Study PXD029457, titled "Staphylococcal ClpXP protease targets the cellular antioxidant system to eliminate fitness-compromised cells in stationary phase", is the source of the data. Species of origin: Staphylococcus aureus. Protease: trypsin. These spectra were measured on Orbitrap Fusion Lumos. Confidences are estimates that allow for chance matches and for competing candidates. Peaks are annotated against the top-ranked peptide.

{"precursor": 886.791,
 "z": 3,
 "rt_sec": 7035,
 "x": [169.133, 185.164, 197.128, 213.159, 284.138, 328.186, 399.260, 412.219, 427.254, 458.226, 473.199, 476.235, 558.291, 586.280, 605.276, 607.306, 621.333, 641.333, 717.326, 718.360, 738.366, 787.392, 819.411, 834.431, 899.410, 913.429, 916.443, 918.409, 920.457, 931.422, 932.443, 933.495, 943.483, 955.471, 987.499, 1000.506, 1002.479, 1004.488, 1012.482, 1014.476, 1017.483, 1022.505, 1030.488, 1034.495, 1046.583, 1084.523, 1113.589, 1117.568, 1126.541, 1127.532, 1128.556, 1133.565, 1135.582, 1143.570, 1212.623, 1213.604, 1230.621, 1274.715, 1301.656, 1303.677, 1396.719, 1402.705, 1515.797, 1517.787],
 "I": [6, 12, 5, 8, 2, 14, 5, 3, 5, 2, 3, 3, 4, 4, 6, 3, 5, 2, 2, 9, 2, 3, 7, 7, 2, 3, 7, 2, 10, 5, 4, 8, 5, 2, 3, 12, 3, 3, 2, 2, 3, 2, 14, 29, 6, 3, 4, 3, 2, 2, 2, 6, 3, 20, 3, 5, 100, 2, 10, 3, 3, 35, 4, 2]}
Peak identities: 169.13: int. PV-28, 185.16: a2, 197.13: int. PV, 213.16: b2, 328.19: b3, 399.26: a4, 412.22: int. PVNT, 427.25: b4, 458.23: y4-18, 473.20: int. TQEN, 476.24: y4, 558.29: b5, 605.28: y5, 607.31: y11-17^2, 641.33: b6-18, 718.36: y6, 787.39: b7, 819.41: y7, 899.41: b8-17, 916.44: b8, 920.46: y8, 1000.51: y18^2, 1012.48: b9-18, 1017.48: y9-17, 1030.49: b9, 1034.50: y9, 1126.54: b10-17, 1133.57: y10, 1143.57: b10, 1213.60: y11-17, 1230.62: y11, 1301.66: y12, 1402.71: y13, 1515.80: y14
Sequences that fit:
1. IVDVMTQENLITAPVNTTLEEAEK, probability 99%
Modifications: none; Elemental formula: C114H192N28O42S; Calculated monoisotopic mass: 2657.3470 Da; Explained intensity: 78%; Backbone bonds with an ion: 19 of 23; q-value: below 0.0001; Protein's organism: Staphylococcus aureus; Measured neutral mass: 2657.351 Da; Residues whose order the peaks leave open: I1-V2, E21-K24